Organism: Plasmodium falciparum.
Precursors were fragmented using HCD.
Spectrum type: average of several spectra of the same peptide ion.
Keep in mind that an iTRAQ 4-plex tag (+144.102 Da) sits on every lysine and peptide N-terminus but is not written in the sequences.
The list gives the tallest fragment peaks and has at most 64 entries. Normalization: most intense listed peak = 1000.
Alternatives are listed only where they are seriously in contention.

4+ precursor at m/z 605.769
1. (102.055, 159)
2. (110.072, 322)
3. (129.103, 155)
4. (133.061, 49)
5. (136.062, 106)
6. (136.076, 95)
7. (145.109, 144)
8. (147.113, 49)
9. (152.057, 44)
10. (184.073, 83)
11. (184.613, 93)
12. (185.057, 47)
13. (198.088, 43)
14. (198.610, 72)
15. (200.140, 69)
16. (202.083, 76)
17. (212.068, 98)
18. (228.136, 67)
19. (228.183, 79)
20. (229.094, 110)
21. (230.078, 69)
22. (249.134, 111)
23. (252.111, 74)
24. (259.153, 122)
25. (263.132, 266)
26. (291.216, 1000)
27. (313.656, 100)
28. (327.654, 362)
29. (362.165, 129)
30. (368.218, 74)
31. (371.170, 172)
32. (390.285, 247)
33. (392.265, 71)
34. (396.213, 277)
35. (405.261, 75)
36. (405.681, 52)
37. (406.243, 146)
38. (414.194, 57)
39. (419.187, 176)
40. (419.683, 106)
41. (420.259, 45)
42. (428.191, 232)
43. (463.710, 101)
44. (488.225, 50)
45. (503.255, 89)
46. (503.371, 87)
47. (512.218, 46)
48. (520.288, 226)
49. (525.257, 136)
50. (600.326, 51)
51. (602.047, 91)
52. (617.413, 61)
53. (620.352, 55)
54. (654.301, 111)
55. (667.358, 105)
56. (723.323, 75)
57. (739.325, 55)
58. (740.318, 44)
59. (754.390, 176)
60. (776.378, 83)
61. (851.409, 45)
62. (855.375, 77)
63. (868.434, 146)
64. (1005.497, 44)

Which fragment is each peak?
m/z 291.216: y1 +K
m/z 406.243: y2 +D
m/z 520.288: y3 +N
m/z 667.358: y4 +F
m/z 754.390: y5 +S
m/z 868.434: y6 +N
m/z 1005.497: y7 +H
m/z 503.255: y7²⁺
m/z 259.153: b1 +N
m/z 396.213: b2 +H
m/z 198.610: b2²⁺
m/z 525.257: b3 +E
m/z 263.132: b3²⁺
m/z 654.301: b4 +E
m/z 327.654: b4²⁺
m/z 371.170: b5²⁺ +S
m/z 855.375: b6 +N
m/z 428.191: b6²⁺
m/z 463.710: b7²⁺ +A
m/z 851.409: y6-NH3
m/z 739.325: y11-NH3²⁺
m/z 723.323: b5-H2O
m/z 362.165: b5-H2O²⁺
m/z 419.187: b6-H2O²⁺
m/z 512.218: b8-NH3²⁺
m/z 368.218: a2
m/z 184.073: internal-SN-H2O
m/z 202.083: internal-SN
m/z 229.094: internal-NN
m/z 230.078: internal-ND
m/z 252.111: internal-NH
m/z 102.055: imm. E
m/z 110.072: imm. H
m/z 145.109: whole tag
m/z 419.683: b6-H2O²⁺ isotope

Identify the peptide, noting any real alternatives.
1) NHEESNANM[Oxidation]NNHNSFNDK: 99%

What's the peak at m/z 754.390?
The peak at m/z 754.390 is the ion y5, which here means the last 5 residues (SFNDK), charge 1+.

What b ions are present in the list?
b1, b2, b3, b4, b5, b6 and b7.

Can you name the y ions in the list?
y1, y2, y3, y4, y5, y6 and y7.